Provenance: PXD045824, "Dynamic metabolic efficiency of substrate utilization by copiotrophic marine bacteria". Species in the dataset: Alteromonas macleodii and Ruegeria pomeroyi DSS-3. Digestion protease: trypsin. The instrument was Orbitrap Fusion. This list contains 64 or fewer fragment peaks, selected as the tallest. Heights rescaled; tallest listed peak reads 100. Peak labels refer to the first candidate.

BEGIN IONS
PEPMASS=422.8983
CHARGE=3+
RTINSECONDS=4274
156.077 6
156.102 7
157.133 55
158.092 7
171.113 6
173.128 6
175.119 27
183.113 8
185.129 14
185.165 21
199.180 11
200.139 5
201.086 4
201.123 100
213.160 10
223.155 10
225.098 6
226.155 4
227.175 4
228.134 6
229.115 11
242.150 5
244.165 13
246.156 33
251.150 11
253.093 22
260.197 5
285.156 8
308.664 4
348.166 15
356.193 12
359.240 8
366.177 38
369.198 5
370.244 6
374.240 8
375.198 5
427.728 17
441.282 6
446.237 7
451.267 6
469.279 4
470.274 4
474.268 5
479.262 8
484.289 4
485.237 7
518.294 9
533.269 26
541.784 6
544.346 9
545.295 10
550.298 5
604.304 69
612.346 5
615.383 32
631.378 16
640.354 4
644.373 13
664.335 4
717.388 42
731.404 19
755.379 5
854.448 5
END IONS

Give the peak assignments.
| m/z | ion |
|---|---|
| 157.133 | a2 |
| 158.092 | y1-NH3 |
| 175.119 | y1 |
| 185.129 | b2 |
| 246.156 | y2 |
| 366.177 | internal-LDH |
| 375.198 | y3 |
| 427.728 | y8 2+ |
| 446.237 | y4 |
| 479.262 | internal-LLDH |
| 485.237 | y9 2+ |
| 533.269 | y5 |
| 541.784 | y10 2+ |
| 550.298 | b5 |
| 604.304 | y6 |
| 717.388 | y7 |
| 854.448 | y8 |

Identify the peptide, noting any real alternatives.
ALLDHLASAEAR
Confidence: 99%

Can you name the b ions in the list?
b2 and b5.

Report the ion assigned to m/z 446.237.
For m/z 446.237, the assignment is y4: the last 4 residues (AEAR), charge 1+.

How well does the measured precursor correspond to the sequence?
m/z calculated: 422.8982. Resulting error: +0.2 ppm.

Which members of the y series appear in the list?
y1, y2, y3, y4, y5, y6, y7, y8, y9 and y10.